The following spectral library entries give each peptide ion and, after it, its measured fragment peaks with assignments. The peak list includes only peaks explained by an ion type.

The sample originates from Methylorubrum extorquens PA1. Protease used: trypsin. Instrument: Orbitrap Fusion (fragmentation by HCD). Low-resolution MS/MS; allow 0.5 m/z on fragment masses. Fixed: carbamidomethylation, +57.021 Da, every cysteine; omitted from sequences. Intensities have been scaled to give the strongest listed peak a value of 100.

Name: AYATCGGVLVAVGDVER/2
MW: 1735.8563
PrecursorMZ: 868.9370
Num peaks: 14
175.19 19 y1
207.10 30 a2
235.05 31 b2
304.12 19 y2
403.14 35 y3
567.22 16 b5
575.21 47 y5
674.33 47 y6
745.55 100 y7
746.62 18 y7 iso1
844.43 55 y8
860.72 38 p-17(2+)
957.57 97 y9
958.52 30 y9 iso1
ID confidence: near certain, 99%

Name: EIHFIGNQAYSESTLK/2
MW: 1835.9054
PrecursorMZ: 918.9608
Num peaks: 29
110.21 12 immonium H
129.15 22 y1-18
147.08 7 y1
260.22 16 y2
344.19 12 y3-17
362.16 30 b3-18
380.16 79 b3
448.34 26 y4
509.21 18 b4-18
527.24 59 b4
577.35 15 y5
640.30 16 b5
641.45 7 b5 iso1
664.61 16 y6
697.48 13 b6
798.10 100 y14(2+)
827.40 16 y7
898.45 14 y8
909.91 56 p-18(2+)
939.46 13 b8
1123.65 8 y10-17
1140.83 15 y10
1197.60 83 y11
1198.58 48 y11 iso1
1310.70 38 y12
1311.79 8 y12 iso1
1389.77 11 b12
1457.82 38 y13
1458.81 8 y13 iso1
ID confidence: near certain, 99%

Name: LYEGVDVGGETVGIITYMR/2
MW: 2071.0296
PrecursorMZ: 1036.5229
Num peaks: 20
175.12 14 y1
249.09 29 a2
277.04 17 b2
306.18 11 y2
534.35 21 a5
570.25 28 y4
659.35 14 b6-18
677.38 26 b6
678.52 13 b6 iso1
796.49 12 y6
836.47 12 y7-17
853.60 65 y7
854.50 12 y7 iso1
952.50 12 y8
1053.68 20 y9
1182.83 11 y10
1239.67 46 y11
1296.80 100 y12
1297.86 15 y12 iso1
1510.81 12 y14
ID confidence: near certain, 99%

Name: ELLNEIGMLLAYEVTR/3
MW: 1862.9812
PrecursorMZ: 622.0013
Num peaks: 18
136.11 20 immonium Y
276.18 6 y2
375.23 24 y3
452.41 12 b4-18
470.30 3 b4
504.20 50 y4
667.48 100 y5
668.44 13 y5 iso1
694.35 10 b6-18
738.49 87 y6
739.50 9 y6 iso1
769.50 8 b7
770.52 5 b7 iso1
851.63 38 y7
852.61 16 y7 iso1
900.59 10 b8
964.57 9 y8
1013.58 17 b9
ID confidence: near certain, 99%

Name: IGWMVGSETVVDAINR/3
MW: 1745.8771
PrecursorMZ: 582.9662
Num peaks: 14
159.06 26 immonium W
171.07 18 b2
175.07 18 y1
357.12 17 b3
402.25 16 y3
473.30 60 y4
570.33 9 y5-18
587.30 27 b5
588.30 89 y5
589.38 11 y5 iso1
673.45 9 b13(2+)
687.42 100 y6
688.55 16 y6 iso1
887.58 17 y8
ID confidence: near certain, 99%

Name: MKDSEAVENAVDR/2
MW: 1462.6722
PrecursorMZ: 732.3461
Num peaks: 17
175.13 50 y1
260.20 56 b2
375.04 43 b3
574.36 34 y5
591.30 15 b5
603.02 17 y11(2+)
644.36 13 b6-18
662.33 27 b6
663.25 15 b6 iso1
667.14 100 y12(2+)
761.40 13 b7
802.46 36 y7
803.45 17 y7 iso1
873.44 57 y8
1002.66 12 y9
1089.53 54 y10
1204.58 68 y11
ID confidence: near certain, 99%